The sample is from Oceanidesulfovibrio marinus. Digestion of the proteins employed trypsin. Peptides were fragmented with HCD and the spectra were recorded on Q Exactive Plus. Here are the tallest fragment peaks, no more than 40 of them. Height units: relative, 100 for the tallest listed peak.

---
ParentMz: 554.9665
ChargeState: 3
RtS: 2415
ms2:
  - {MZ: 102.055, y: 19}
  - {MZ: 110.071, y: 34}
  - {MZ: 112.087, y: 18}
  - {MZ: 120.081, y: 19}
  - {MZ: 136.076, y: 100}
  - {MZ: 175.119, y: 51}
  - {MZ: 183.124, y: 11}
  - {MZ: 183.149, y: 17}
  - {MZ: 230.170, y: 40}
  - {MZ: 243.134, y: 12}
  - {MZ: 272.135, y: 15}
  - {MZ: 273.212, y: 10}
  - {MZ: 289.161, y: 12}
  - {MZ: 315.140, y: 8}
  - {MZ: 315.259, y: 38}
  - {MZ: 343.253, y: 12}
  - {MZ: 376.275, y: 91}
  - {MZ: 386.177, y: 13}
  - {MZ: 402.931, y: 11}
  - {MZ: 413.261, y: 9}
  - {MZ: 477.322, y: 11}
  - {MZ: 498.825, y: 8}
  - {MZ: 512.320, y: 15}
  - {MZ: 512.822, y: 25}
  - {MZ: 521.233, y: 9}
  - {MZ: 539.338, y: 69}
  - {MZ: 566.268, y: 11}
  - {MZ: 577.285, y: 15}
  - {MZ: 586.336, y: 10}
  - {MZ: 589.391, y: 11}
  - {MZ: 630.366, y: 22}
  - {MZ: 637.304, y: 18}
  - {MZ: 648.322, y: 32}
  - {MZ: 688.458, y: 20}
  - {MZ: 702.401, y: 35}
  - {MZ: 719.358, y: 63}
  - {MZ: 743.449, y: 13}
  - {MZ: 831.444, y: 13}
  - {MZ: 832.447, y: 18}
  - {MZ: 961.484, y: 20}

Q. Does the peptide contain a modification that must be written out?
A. Yes, it bears a TMT 6/10/11-plex tag on the N-terminus and a TMT 6/10/11-plex tag on K10.

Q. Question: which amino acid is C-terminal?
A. K = lysine.

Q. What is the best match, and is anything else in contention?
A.
1. (tmt)-SMEAALEYYK(tmt)	very strong, 99%

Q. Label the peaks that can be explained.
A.
- 102.055: imm(E)
- 136.076: imm(Y)
- 230.170: tag ion
- 243.134: int LE
- 376.275: y1+
- 539.338: y2+
- 577.285: b3+
- 648.322: b4+
- 702.401: y3+
- 719.358: b5+
- 831.444: y4+
- 832.447: b6+
- 961.484: b7+

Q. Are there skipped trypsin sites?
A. Missed sites: 0.

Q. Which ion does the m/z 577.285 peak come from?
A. m/z 577.285 is due to b3+, that is, the first 3 residues (SME), charge 1+.

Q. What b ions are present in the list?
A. b3, b4, b5, b6 and b7.